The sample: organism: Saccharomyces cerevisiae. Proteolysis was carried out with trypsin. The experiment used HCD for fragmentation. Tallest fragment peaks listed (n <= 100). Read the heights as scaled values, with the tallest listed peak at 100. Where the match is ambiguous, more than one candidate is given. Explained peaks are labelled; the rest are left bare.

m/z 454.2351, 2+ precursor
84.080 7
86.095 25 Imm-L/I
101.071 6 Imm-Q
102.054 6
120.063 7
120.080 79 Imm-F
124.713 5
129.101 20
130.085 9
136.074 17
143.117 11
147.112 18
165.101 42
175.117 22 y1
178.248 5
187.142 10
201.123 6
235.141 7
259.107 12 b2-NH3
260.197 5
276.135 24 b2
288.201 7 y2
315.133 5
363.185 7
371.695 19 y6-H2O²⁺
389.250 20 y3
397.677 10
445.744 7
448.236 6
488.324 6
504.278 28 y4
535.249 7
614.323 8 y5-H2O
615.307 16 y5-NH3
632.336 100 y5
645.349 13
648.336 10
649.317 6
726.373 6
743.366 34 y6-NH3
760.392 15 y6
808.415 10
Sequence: FQQDTLR
Reliability: confident
Mods: none
Elemental formula: C39H62N12O13
Calculated mass: 906.4559 Da
Precursor error: -0.3 ppm
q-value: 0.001
Measured neutral mass: 906.456 Da